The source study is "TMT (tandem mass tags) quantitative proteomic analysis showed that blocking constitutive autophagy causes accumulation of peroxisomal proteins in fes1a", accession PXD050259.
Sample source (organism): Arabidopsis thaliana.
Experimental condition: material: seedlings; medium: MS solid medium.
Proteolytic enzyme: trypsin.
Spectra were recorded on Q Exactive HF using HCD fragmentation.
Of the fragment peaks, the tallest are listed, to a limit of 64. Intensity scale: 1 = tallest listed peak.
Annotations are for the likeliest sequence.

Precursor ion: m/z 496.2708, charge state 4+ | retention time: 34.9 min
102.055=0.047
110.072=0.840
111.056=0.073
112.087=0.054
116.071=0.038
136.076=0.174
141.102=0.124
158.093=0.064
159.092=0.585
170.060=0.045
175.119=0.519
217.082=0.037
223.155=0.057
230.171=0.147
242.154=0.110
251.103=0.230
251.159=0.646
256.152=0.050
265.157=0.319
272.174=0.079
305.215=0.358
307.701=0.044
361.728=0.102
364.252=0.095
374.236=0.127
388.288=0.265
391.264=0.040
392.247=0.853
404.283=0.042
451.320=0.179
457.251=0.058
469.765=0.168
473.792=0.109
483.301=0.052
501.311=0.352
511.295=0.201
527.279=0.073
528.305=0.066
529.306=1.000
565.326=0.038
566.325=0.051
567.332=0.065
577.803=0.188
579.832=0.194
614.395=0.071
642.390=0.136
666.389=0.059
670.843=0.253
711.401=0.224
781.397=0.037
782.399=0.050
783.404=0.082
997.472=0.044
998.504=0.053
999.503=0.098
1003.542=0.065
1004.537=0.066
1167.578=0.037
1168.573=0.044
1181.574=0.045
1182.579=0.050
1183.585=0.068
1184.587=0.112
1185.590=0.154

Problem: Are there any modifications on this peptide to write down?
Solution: Yes, specifically a TMTpro tag on the N-terminus and a TMTpro tag on K9.

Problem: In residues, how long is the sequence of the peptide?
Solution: The peptide has 11 residues.

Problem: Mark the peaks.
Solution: 110.072 -> imm. H | 112.087 -> imm. R-NH3 | 158.093 -> y1-NH3 | 159.092 -> imm. W | 175.119 -> y1 | 217.082 -> int TD | 256.152 -> b2-H2O^2 | 265.157 -> b2^2 | 305.215 -> whole tag | 361.728 -> y3^2 | 364.252 -> a1 | 392.247 -> b1 | 469.765 -> y5^2 | 501.311 -> a2 | 511.295 -> b2-H2O | 527.279 -> y6^2 | 529.306 -> b2 | 577.803 -> y7^2 | 614.395 -> a3 | 642.390 -> b3 | 670.843 -> y8^2

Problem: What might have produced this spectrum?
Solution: [TMTpro]-SHIWTDTDK[TMTpro]DR
Confidence: 0.99

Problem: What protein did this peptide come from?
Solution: Glutamate--cysteine ligase, chloroplastic (GSH1, P46309), residues 301 to 311; the same sequence is also encoded elsewhere (other genes: 3).